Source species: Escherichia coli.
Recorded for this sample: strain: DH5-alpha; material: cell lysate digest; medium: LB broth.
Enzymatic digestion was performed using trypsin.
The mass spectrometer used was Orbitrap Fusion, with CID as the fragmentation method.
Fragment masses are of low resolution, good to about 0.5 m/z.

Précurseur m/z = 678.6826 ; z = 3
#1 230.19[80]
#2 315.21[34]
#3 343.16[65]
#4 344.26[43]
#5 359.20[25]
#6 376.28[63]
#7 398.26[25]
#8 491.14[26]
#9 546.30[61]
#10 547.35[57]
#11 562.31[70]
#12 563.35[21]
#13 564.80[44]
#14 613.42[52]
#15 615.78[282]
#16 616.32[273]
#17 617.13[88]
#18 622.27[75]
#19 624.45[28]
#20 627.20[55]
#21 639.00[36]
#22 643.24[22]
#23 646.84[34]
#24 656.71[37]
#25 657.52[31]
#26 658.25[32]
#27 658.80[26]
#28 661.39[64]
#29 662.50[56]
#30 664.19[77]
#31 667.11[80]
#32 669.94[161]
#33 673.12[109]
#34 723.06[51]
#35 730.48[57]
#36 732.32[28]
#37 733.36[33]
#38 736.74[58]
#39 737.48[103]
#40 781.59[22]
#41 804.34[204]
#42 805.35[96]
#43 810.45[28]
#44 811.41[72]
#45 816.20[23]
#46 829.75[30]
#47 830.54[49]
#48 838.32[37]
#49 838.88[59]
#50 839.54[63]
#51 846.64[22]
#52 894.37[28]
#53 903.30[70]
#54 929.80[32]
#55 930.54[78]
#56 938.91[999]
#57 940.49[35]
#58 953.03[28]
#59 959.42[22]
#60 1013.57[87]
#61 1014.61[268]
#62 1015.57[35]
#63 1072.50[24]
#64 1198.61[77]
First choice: [TMT6plex]-ENSEDIYAGIEWK[TMT6plex], carrying a sodium ion in place of a proton (+21.982 Da) at an undetermined site, probability 90%
Organism: Escherichia coli
Neutral mass: 2033.026 Da
Marked peaks:
mz,ion
376.28,y1
562.31,y2
563.35,y2 isotope
615.78,y8++
781.59,y11++
804.34,b5
805.35,b5 isotope